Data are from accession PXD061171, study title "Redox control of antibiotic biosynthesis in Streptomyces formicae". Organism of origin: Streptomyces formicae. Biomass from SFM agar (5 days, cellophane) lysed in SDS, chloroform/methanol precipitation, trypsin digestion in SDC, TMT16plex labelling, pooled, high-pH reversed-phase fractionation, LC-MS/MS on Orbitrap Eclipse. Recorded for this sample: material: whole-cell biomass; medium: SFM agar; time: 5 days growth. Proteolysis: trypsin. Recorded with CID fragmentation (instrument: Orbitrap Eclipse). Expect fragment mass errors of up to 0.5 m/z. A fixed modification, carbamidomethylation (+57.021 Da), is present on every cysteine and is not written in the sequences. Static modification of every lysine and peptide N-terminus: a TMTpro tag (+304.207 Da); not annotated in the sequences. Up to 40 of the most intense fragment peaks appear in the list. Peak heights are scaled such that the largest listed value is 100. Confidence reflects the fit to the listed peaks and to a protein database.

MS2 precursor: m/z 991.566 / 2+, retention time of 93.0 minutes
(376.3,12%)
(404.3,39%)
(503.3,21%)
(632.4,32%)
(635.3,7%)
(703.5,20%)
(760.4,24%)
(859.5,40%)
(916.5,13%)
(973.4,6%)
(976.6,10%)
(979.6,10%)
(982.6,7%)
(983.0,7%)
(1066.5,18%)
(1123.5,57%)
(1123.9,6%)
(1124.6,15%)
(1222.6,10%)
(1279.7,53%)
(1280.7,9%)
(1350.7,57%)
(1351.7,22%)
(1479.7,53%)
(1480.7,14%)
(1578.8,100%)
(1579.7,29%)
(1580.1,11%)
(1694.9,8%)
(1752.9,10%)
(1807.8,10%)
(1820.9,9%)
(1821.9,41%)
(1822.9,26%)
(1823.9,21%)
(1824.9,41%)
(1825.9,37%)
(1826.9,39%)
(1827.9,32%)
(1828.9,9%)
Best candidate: VVEAGVGSGSLSSFLLR (almost certain, 99%)
Monoisotopic mass: 1981.1169 Da
Intensity explained: 67%
Cleavages seen: 10 of 16
Observed mass: 1981.117 Da
Fragment assignments:
- a1, 376.3
- b1, 404.3
- b2, 503.3
- b3, 632.4
- y5, 635.3
- b4, 703.5
- b5, 760.4
- b6, 859.5
- b7, 916.5
- y9, 979.6
- precursor-18^2, 982.6
- y10, 1066.5
- y11, 1123.5
- y12, 1222.6
- y13, 1279.7
- y13 M+1, 1280.7
- y14, 1350.7
- y14 M+1, 1351.7
- y15, 1479.7
- y15 M+1, 1480.7
- y16, 1578.8
- y16 M+1, 1579.7
- b15, 1694.9